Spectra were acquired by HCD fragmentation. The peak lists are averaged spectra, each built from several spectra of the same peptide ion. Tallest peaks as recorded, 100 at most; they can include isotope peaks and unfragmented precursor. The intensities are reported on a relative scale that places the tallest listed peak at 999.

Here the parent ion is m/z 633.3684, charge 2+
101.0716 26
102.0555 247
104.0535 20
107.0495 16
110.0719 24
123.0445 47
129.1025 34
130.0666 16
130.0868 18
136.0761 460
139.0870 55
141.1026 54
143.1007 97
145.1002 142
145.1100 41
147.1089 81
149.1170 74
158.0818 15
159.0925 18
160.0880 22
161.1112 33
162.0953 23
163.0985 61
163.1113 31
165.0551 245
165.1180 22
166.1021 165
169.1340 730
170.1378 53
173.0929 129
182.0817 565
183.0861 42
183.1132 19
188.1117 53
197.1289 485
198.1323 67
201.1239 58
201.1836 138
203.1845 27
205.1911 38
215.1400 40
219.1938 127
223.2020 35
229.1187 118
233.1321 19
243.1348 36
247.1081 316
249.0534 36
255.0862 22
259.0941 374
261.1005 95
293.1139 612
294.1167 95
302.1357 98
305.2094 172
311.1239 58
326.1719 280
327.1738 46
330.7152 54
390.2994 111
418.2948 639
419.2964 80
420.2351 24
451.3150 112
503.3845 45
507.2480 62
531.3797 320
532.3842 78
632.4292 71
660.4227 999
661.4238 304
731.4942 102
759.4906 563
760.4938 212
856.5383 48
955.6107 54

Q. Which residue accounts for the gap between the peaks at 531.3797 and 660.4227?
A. The spacing of 129.0430 matches glutamate (E), whose residue mass is 129.0426.

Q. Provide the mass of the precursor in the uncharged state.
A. In daltons, 1264.722, from (m/z − 1.00728) × 2.

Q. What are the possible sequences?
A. [+304.2054]-LIEVPVEY
Conf.: 0.99

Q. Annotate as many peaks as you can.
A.
* 182.0817 = y1
* 311.1239 = y2
* 507.2480 = y4
* 418.2948 = b1
* 531.3797 = b2
* 660.4227 = b3
* 759.4906 = b4
* 856.5383 = b5
* 955.6107 = b6
* 293.1139 = y2-H2O
* 390.2994 = a1
* 503.3845 = a2
* 731.4942 = a4
* 169.1340 = internal VP-CO
* 197.1289 = internal VP
* 201.1239 = internal EV-CO
* 215.1400 = internal IE-CO
* 229.1187 = internal EV
* 243.1348 = internal IE
* 326.1719 = internal EVP
* 102.0555 = immonium E
* 136.0761 = immonium Y
* 305.2094 = intact tag
* 170.1378 = internal VP-CO M+1
* 183.0861 = y1 M+1
* 198.1323 = internal VP M+1
* 294.1167 = y2-H2O M+1
* 327.1738 = internal EVP M+1
* 419.2964 = b1 M+1
* 532.3842 = b2 M+1
* 661.4238 = b3 M+1
* 760.4938 = b4 M+1

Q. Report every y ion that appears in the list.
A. y1, y2 and y4.

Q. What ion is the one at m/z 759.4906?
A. Assignment for m/z 759.4906: b4, i.e. the first 4 residues (LIEV), charge 1+.

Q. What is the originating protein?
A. DNA-directed RNA polymerase subunit beta (rpoB, P0A8V2), residues 284 to 291.